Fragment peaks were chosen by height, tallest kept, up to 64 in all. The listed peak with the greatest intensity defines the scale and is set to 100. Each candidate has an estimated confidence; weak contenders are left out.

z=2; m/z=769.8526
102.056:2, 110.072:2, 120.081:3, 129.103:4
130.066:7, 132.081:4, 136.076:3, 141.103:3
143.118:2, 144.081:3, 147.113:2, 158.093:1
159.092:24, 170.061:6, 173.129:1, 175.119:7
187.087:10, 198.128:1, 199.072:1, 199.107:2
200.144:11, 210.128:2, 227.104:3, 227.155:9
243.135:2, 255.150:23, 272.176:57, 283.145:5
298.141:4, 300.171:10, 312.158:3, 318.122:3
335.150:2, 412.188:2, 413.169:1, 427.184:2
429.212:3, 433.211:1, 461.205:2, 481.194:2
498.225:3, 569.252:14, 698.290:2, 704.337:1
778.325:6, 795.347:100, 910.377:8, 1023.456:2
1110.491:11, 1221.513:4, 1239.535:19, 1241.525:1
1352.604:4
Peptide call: WIESIDPEAYC(cam)R
Estimated probability: 0.99
Modified residues: carbamidomethylation on C11; Chemical formula: C68H99N17O22S; Monoisotopic mass: 1537.6871 Da; Share of listed intensity explained: 72%; Bonds covered: 9 of 11; Observed mass: 1537.691 Da; Order not shown by the fragments: W1-I2, A9-Y10
Ions assigned: y1 175.119 | y2 335.150 | y4 569.252 | y5 698.290 | y6 795.347 | y7 910.377 | y8 1023.456 | y9 1110.491 | y10 1239.535 | b2 300.171 | b3 429.212 | y1-NH3 158.093 | y2-NH3 318.122 | y6-NH3 778.325 | y10-H2O 1221.513 | a2 272.176 | internal-PE-CO 199.107 | internal-PE 227.104 | internal-IE 243.135 | internal-PEA 298.141 | internal-DPEA 413.169 | internal-PEAY 461.205 | E immonium 102.056 | Y immonium 136.076 | W immonium 159.092

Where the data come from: The sample: material: cell pellet. Protease: trypsin. Spectrometer: Q Exactive.